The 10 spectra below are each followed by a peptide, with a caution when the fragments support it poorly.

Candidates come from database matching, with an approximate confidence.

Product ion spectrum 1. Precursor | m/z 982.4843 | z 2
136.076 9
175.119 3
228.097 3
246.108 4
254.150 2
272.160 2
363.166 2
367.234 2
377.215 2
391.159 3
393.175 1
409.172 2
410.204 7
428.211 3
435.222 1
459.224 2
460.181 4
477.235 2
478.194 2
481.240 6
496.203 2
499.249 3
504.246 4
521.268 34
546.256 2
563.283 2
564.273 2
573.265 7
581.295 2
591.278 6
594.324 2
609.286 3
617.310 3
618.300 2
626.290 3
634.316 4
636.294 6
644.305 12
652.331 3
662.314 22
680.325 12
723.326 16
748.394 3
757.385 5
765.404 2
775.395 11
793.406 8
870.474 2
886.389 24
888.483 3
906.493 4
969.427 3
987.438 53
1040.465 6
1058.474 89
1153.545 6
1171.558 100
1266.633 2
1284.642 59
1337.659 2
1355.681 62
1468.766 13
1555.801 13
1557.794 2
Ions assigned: 1171.558: y11 | 1058.474: y10 | 1355.681: y13 | 1284.642: y12 | 987.438: y9 | 521.268: y5 | 886.389: y8 | 662.314: b7-H2O | 723.326: y7 | 1468.766: y14 | 1555.801: y15 | 680.325: b7 | 775.395: b8-H2O | 136.076: Imm-Y | 793.406: b8 | 591.278: b6-H2O | 1153.545: y11-H2O | 636.294: y6 | 1040.465: y10-H2O | 246.108: b3 | 504.246: y5-NH3 | 634.316: y12-NH3++ | 906.493: b9 | 228.097: b3-H2O | 391.159: b4-H2O | 888.483: b9-H2O | 609.286: b6 | 175.119: y1 | 652.331: a7 | 969.427: y9-H2O | 272.160: int SLA | 478.194: b5-H2O | 1266.633: y12-H2O | 254.150: int SLA-H2O | 1337.659: y13-H2O | 409.172: b4 | 377.215: y3 | 581.295: a6 | 496.203: b5 | 435.222: int YSLA
Peptide call: TGSYSLAILATYSDGSTTR [firm, 99%]
Bonds covered: 14 of 18
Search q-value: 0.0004

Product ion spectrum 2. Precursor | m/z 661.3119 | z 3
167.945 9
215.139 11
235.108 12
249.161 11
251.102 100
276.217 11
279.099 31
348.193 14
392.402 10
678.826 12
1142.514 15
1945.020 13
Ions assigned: 251.102: a2 | 279.099: b2 | 1142.514: y10 | 348.193: int YLA | 235.108: int AY | 678.826: y12++ | 215.139: int IT
Peptide call: DYLAYITGFDKSNM[+15.9949]AEK [tentative, 60%]

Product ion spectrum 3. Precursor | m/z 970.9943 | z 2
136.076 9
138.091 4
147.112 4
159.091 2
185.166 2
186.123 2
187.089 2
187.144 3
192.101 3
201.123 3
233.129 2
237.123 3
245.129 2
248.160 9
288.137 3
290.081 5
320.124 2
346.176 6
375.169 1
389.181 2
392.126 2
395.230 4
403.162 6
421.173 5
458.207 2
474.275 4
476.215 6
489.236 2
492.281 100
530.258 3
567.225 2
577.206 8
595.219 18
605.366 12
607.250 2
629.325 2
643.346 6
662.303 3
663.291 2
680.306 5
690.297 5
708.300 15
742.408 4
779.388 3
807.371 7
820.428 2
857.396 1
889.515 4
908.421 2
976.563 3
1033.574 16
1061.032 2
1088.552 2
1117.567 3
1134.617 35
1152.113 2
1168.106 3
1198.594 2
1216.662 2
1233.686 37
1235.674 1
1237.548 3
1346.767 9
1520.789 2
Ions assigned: 492.281: y4 | 605.366: y5 | 248.160: y2 | 403.162: b4-H2O | 346.176: int PFT | 421.173: b4 | 889.515: y8 | 147.112: y1 | 474.275: y4-H2O | 395.230: y3 | 288.137: b3-H2O | 1237.548: b12 | 320.124: int GFD
Peptide call: TGFDM[+15.9949]IVTGNGQVIPFTK [good, 90%]
Bonds covered: 8 of 17
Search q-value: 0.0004

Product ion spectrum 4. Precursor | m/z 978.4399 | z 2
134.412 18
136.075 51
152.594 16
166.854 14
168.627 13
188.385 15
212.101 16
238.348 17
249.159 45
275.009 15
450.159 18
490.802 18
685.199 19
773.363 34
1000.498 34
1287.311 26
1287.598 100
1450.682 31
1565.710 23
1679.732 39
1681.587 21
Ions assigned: 1287.598: y11 | 136.075: Imm-Y | 249.159: a2 | 1679.732: y14 | 773.363: y6 | 1000.498: y8 | 1450.682: y12 | 1565.710: y13
Peptide call: YINDYGTENISNYYAR [good, 90%]
Bonds covered: 6 of 15
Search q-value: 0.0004

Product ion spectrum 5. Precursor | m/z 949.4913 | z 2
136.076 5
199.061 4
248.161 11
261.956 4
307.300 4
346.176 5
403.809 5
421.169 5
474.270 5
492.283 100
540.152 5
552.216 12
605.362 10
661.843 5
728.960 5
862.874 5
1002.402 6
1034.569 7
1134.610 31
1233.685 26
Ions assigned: 492.283: y4 | 1134.610: y11 | 1233.685: y12 | 552.216: b5 | 248.161: y2 | 605.362: y5 | 421.169: b4 | 474.270: y4-H2O | 346.176: int PFT
Peptide call: TGFDMIVTGSGQVIPFTK [good, 90%]
Bonds covered: 7 of 17
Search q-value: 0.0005

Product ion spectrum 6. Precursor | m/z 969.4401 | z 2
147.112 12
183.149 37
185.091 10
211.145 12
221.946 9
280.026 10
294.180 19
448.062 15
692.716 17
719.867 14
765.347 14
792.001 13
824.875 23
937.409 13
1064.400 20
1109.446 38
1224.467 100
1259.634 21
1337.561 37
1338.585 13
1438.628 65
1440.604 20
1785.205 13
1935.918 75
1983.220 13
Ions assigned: 1224.467: y11 | 1438.628: y13 | 1109.446: y10 | 183.149: int PI-CO | 1337.561: y12 | 824.875: y15++ | 937.409: y8 | 211.145: int PI | 185.091: b2-H2O
Peptide call: TTSPITIDGDESDASWSR [good, 90%]
Bonds covered: 6 of 17
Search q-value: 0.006

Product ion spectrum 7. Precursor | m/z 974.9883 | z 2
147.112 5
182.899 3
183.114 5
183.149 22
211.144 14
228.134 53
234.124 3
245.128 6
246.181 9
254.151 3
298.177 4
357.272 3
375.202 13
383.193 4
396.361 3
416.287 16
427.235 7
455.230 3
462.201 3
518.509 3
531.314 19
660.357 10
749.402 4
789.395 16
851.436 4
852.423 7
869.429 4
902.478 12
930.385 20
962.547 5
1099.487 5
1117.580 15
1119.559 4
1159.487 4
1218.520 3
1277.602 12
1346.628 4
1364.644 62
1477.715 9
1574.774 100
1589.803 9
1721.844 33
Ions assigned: 1574.774: y14 | 1364.644: y12 | 228.134: b2 | 1721.844: y15 | 183.149: int PI-CO | 416.287: y4 | 211.144: int PI | 375.202: b3 | 1277.602: y11 | 246.181: y2 | 1477.715: y13 | 852.423: y15-H2O++ | 245.128: int FP | 147.112: y1 | 1346.628: y12-H2O | 298.177: int PIS | 455.230: b4-NH3
Peptide call: LNFPISC[+58.0055]SQIEENGIVK [good, 90%]

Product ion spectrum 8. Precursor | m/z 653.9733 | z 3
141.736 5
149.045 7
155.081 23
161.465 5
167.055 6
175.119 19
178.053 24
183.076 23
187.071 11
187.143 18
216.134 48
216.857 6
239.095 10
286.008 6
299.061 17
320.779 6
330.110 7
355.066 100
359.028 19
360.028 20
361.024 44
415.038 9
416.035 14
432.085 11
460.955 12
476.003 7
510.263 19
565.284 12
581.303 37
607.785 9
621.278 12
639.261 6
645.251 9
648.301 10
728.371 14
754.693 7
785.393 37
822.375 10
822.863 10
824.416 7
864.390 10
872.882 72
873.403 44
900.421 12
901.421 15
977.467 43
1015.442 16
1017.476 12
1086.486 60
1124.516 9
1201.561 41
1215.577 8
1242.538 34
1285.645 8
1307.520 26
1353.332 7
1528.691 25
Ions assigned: 872.882: y16++ | 1086.486: y10 | 216.134: b2 | 581.303: y5 | 785.393: y7 | 1528.691: y14 | 175.119: y1 | 510.263: y4 | 1015.442: y9 | 728.371: y6 | 900.421: y8 | 822.375: y15++ | 648.301: p-NH3+++ | 864.390: y16-NH3++ | 607.785: y11++
Peptide call: SKTDDQAKADDGFATAYR [firm, 99%]
Bonds covered: 12 of 17
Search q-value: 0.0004

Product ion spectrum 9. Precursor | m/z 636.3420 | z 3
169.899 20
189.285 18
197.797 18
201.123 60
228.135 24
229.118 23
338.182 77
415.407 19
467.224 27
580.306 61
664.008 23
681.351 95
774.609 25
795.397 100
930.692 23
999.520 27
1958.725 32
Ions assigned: 795.397: y6 | 681.351: y5 | 338.182: y2 | 580.306: y4 | 201.123: int LS | 467.224: y3 | 228.135: int LN | 229.118: int DI
Peptide call: VDKDILSLDLNTLEYR [good, 90%]
Bonds covered: 5 of 15
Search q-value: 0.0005

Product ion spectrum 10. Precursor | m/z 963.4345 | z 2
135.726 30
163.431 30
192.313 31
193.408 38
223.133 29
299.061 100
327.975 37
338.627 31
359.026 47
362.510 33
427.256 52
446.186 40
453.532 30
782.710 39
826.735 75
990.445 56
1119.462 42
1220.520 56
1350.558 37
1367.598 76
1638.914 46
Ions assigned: 1367.598: y11 | 990.445: y8 | 1220.520: y10 | 1119.462: y9 | 446.186: b4 | 1350.558: y11-NH3
Peptide call: SKDDIFTEEDNELNEK [good, 90%]
Bonds covered: 5 of 15
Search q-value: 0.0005

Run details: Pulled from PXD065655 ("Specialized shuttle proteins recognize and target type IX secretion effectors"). The sample comes from Flavobacterium johnsoniae. Digestion was done with trypsin. Measured on Q Exactive Plus. Charge deconvolution was applied to those fragments whose charge was readable.